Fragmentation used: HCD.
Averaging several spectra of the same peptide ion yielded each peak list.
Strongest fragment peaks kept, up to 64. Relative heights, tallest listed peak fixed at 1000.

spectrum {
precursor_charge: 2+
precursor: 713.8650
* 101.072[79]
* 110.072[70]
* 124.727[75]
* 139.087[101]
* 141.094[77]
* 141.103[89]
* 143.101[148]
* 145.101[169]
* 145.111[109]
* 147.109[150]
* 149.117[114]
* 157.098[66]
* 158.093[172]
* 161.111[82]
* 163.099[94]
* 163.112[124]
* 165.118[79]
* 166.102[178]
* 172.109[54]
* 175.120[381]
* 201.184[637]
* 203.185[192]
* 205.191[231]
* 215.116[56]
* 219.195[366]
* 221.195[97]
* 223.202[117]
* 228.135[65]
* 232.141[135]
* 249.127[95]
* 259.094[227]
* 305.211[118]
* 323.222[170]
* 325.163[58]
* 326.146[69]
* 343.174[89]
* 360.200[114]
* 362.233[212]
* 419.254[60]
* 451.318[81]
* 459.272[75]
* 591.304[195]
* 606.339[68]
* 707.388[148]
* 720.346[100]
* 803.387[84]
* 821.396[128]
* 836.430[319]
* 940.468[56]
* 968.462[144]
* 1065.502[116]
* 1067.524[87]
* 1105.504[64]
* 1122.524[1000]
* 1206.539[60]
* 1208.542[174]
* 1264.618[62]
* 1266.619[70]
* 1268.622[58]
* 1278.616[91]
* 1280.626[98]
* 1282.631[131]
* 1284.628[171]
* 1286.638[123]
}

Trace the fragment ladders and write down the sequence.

Taking the precursor at m/z 713.8650 with its charge of 2+, we get a neutral mass of 1425.715 Da.

y ladder as read from the C-terminus, with water plus a proton (19.018) as the base:
y1 175.120: +156.102 = R
y2 232.141: +57.021 = G
y3 360.200: +128.059 = Q
y4 459.272: +99.072 = V
y5 606.339: +147.067 = F
y6 707.388: +101.049 = T
y7 836.430: +129.042 = E
y 1065.502: +229.072 = a gap consistent with D + N
Remaining mass between the last y ion and MH+: 361.22 = G with the terminal +304.21

b series, read from the N-terminus, starting from a proton (1.007):
b1 362.233: +361.226 = G with the terminal +304.21
b2 419.254: +57.021 = G
b4 591.304: +172.050 = a gap consistent with D + G
b5 720.346: +129.042 = E
b6 821.396: +101.050 = T
b7 968.462: +147.066 = F
b8 1067.524: +99.062 = V
(MH+ - H2O) less the final b ion: 341.19 = residues not identified by this step

Sequence with mass gaps: [iTRAQ8plex]-GG<172.050>ETFVQGR.

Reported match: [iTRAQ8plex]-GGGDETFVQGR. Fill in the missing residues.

- GD: calculated 172.048, observed 172.050
Peptide mass: 1425.716 Da (calculated).

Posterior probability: 99%
Fragment assignments:
imm Q: 101.072
y1-NH3: 158.093
y1: 175.120
y2-NH3: 215.116
y2: 232.141
intact tag: 305.211
y3-NH3: 343.174
y3: 360.200
b1: 362.233
b2: 419.254
y4: 459.272
b4: 591.304
y5: 606.339
y6: 707.388
b5: 720.346
b6-H2O: 803.387
b6: 821.396
y7: 836.430
a7: 940.468
b7: 968.462
y10: 1065.502
b8: 1067.524